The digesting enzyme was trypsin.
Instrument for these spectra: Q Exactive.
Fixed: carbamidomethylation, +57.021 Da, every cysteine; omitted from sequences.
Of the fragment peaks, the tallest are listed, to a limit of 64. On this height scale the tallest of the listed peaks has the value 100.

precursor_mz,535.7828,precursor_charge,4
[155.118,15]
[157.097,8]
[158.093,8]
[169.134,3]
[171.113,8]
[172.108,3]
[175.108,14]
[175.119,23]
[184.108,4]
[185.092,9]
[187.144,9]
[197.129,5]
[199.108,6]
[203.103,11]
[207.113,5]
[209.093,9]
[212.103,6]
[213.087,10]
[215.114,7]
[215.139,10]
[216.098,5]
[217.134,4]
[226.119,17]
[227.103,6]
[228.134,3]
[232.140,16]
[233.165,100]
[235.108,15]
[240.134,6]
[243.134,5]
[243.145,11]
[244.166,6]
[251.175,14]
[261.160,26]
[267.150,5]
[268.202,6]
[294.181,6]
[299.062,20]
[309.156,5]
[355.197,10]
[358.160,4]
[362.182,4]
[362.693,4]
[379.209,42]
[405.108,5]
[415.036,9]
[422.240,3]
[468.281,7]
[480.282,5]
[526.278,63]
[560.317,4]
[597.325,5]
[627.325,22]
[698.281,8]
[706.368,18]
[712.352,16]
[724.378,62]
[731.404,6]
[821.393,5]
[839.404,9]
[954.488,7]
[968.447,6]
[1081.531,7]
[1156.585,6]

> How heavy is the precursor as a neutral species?
Subtract 1.00728 from the m/z and multiply the result by 4: 2139.102 Da.

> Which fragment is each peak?
a2 at 233.165, y4 at 526.278, y6 at 724.378, y3 at 379.209, b2 at 261.160, y1 at 175.119, y5 at 627.325, y6-H2O at 706.368, y2 at 232.140, internal PEKLED at 712.352, internal TT-CO at 175.108, internal TT at 203.103, internal NK at 243.145, internal LT at 215.139, internal KPE at 355.197, internal DP at 213.087, y7 at 839.404, internal LT-CO at 187.144, internal PE-H2O at 209.093, internal DP-CO at 185.092, internal PT-CO at 171.113, y1-NH3 at 158.093, y2-NH3 at 215.114, y9 at 1081.531, internal PEKL at 468.281, y8 at 968.447, internal PT at 199.108, internal PE at 227.103, internal LT-H2O at 197.129, internal LE at 243.134, internal PEKLE at 597.325, internal TN at 216.098, y7-H2O at 821.393, y6 2+ at 362.693, y3-NH3 at 362.182, internal LED at 358.160

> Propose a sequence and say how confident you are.
1) FLTTNKPEKLEDPTFFGR (0.99)

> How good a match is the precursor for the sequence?
Expected m/z 535.7823; deviation +1.0 ppm.

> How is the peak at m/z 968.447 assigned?
At m/z 968.447: y8, corresponding to the last 8 residues (EDPTFFGR), charge 1+.